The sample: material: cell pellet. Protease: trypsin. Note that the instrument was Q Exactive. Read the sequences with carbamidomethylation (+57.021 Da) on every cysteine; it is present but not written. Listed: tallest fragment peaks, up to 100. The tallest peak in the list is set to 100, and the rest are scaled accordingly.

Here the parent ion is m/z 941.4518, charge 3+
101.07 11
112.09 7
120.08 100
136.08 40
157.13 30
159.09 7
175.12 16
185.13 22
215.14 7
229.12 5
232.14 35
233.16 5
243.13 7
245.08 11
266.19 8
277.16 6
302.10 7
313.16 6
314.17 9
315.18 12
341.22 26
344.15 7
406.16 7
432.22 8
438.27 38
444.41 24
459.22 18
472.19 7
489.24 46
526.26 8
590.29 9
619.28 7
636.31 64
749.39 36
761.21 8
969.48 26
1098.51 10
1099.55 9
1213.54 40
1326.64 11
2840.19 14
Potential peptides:
  ALEEFMTQTAQVFLDEGYIFGAEGR (almost certain, 99%)
Molecular formula: C127H188N30O41S; Calculated mass: 2821.3269 Da; Mass error: +2.4 ppm; Explained intensity: 74%; Backbone bonds with an ion: 13 of 24; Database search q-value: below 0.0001; Observed mass: 2821.334 Da
Explained peaks: 120.08 F immonium, 636.31 y6, 489.24 y5, 136.08 Y immonium, 1213.54 y11, 749.39 y7, 232.14 y2, 157.13 a2, 969.48 y9, 185.13 b2, 175.12 y1, 101.07 Q immonium, 1326.64 y12, 245.08 int. DE, 1098.51 y10, 590.29 b5, 314.17 b3, 432.22 y4, 406.16 int. EEF, 619.28 y6-NH3, 243.13 int. LE, 215.14 int. LE-CO, 112.09 R-NH3 immonium, 302.10 int. DEG, 277.16 int. YI, 229.12 int. LD